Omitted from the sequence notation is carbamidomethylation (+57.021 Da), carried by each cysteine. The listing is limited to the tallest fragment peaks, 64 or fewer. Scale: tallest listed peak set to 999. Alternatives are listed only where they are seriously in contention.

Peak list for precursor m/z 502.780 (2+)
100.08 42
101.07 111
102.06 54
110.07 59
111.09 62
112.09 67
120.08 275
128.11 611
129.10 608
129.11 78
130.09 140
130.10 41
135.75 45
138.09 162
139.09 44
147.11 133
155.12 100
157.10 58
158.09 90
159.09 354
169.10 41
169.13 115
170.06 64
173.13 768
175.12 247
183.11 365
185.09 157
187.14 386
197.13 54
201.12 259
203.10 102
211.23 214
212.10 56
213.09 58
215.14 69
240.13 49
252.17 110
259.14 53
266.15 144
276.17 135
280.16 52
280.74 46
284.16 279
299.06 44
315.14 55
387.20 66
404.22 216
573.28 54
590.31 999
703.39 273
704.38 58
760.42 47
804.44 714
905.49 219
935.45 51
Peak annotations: y1 +R (175.12), y2 +T (276.17), y3 +Q (404.22), y4 +W (590.31), y5 +L (703.39), y6 +T (804.44), y7 +T (905.49), b2 +VT (201.12), y1-NH3 (158.09), y2-NH3 (259.14), y3-NH3 (387.20), y4-NH3 (573.28), b2-H2O (183.11), b3-H2O (284.16), a2 (173.13), int TT-H2O (185.09), int TL-CO (187.14), int TL-H2O (197.13), int TT (203.10), int TL (215.14), int WQ (315.14), imm Q (101.07), imm R-NH3 (112.09), imm R (129.11), imm W (159.09)
Sequences that fit:
  VTTLWQTR, probability 99%
Modified residues: none
Elemental formula: C45H73N13O13
Intensity explained: 63%
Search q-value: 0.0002
Species: Cupriavidus necator
Residues the ladder does not order: none

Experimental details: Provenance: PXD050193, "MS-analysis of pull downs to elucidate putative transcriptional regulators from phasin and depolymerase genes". Derived from Cupriavidus necator H16. Sample conditions: strain: Re2058/pCB113 (derived from H16); material: promoter pull-down eluate from crude protein extract; medium: mineral salts medium with canola oil and urea; treatment: promoter DNA pull-down. The enzyme used for digestion was trypsin. The instrument used was Q Exactive HF. Multiply charged fragments may be listed at their singly charged m/z, since the data were charge-deconvoluted.